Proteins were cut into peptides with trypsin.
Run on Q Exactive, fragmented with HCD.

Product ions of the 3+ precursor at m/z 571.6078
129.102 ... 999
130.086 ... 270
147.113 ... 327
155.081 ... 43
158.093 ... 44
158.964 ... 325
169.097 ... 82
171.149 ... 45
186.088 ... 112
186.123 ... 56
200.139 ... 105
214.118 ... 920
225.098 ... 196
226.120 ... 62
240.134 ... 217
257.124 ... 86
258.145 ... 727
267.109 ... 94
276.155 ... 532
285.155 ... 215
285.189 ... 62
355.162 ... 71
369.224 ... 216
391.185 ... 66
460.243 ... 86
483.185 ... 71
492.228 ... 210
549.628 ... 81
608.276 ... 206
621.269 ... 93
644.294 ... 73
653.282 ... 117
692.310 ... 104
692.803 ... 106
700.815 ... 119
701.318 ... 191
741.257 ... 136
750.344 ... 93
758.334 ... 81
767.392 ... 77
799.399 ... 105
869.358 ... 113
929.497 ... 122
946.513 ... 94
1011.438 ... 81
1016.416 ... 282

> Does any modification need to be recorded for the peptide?
The answer is no.

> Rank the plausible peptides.
1) GGVVNAAKEEHETDEK 99%

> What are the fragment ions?
y1-H2O+: 129.102
y1-NH3+: 130.086
y1+: 147.113
int(NA-CO): 158.093
int(NA): 186.088
a3+: 186.123
int(AK): 200.139
b3+: 214.118
int(NAA): 257.124
y2-H2O+: 258.145
int(EH): 267.109
y2+: 276.155
int(VNA): 285.155
y3+: 391.185
int(HETD): 483.185
y4+: 492.228
y10++: 608.276
y5+: 621.269
y12-NH3++: 692.310
y12++: 700.815
y12++ 13C: 701.318
y13++: 750.344
y6+: 758.334
y7-H2O+: 869.358
y8+: 1016.416

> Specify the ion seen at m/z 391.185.
That peak, m/z 391.185, is y3+: the last 3 residues (DEK), charge 1+.

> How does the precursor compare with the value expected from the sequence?
Using the theoretical m/z of 571.6077, one obtains an error of +0.2 ppm.

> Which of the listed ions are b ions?
b3.